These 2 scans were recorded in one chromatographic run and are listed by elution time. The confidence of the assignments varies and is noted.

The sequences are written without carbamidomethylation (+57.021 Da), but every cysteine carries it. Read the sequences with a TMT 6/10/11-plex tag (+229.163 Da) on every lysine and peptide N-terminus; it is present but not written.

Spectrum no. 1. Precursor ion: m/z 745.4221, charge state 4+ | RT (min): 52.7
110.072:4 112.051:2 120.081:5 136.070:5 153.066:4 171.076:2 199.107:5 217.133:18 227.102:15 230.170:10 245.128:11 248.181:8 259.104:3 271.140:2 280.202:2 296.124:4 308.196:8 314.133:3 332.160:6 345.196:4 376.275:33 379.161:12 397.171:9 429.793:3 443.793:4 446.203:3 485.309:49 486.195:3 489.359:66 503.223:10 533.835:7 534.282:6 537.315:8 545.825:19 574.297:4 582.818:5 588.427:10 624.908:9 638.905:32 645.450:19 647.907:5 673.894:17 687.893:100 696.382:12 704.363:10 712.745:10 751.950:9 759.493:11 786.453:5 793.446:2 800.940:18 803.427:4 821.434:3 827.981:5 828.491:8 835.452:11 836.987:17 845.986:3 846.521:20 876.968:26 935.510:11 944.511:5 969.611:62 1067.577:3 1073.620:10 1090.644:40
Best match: DKAIT[+79.9663]PPLPESTVPFSNGVLK with an M+1 precursor
ID confidence: confident
Modifications: phosphorylation on T5 | Calculated mass: 2976.6546 Da | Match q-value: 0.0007 | Neutral mass: 2977.659 Da (M+1 peak) | Order not shown by the fragments: K2-I4, T5-P6, P7-L8, P9-E10, S11-V13, P14-F15
Peak identities:
  687.893 b8²⁺
  489.359 y2
  969.611 b5-H3PO4
  485.309 b5-H3PO4²⁺
  1090.644 y8
  376.275 y1
  638.905 b8-H3PO4²⁺
  846.521 y6
  645.450 y4
  545.825 y8²⁺
  800.940 b10²⁺
  217.133 PF-CO internal
  227.102 PE internal
  759.493 y5
  245.128 PF internal
  935.510 b13-H2O²⁺
  835.452 b11-H2O²⁺
  503.223 PFSNG internal
  230.170 cleaved tag
  1073.620 y8-NH3
  588.427 y3
  751.950 b10-H3PO4²⁺
  308.196 PPL internal
  537.315 y8-NH3²⁺
  533.835 b6-H3PO4²⁺
  332.160 PFS internal
  199.107 PE-CO internal
  582.818 b6²⁺
  120.081 imm F
  944.511 b13²⁺
  296.124 PES-H2O internal
  443.793 b4²⁺
  345.196 b1
  314.133 PES internal
  259.104 SNG internal
  446.203 PFSN internal
  845.986 b12-H3PO4²⁺
  793.446 y13-H2O²⁺
  271.140 NGV internal

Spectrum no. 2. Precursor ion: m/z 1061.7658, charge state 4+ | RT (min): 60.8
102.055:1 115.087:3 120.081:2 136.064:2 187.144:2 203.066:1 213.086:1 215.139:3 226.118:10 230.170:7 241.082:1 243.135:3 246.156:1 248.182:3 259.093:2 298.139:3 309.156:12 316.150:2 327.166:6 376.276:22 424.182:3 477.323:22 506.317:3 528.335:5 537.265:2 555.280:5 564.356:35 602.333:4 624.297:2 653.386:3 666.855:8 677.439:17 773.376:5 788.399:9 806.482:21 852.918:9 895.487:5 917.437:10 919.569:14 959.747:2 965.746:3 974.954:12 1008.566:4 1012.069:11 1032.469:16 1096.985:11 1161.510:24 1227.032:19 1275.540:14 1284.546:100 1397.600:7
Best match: KEAEGTEEGGEEEDDEEMDPQTIDSLIELSTK with an M+3 precursor
ID confidence: leaning
Next best: KEAEGTEEGGEEEDDEEMDPQ[+0.9840]TIDSLIELSTK with an M+2 precursor [doubtful]
Either deamidation, or the instrument picked a heavier isotope.
Neutral mass: 4243.034 Da (M+3 peak)
Peak identities, assuming the first:
  1284.546 b19²⁺
  564.356 y3
  1161.510 b17²⁺
  376.276 y1
  477.323 y2
  806.482 y5
  1227.032 b18²⁺
  677.439 y4
  1032.469 b15²⁺
  1275.540 b19-H2O²⁺
  919.569 y6
  974.954 b14²⁺
  309.156 PQT-H2O internal
  1096.985 b16²⁺
  917.437 b13²⁺
  226.118 PQ internal
  852.918 b12²⁺
  788.399 b11²⁺
  666.855 b8²⁺
  230.170 cleaved tag
  327.166 PQT internal
  555.280 PQTID internal
  602.333 b7²⁺
  298.139 IDS-H2O internal
  215.139 TI internal
  243.135 IE internal
  187.144 TI-CO internal
  316.150 IDS internal
  259.093 EE internal
  241.082 EE-H2O internal
  102.055 imm E
  203.066 DS internal
  213.086 DP internal

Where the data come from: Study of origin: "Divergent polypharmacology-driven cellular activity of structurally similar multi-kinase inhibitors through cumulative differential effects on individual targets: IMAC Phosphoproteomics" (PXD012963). The biological material was derived from Homo sapiens. Experimental condition: strain: NCI-H1155; material: cells; health: lung cancer cell line; dose: 1 µM; time: 3 h; extract: IMAC phosphopeptide enrichment; tmt channels: DMSO vehicle, foretinib, cabozantinib (duplicates each). Digest: trypsin. For these measurements the instrument was Q Exactive.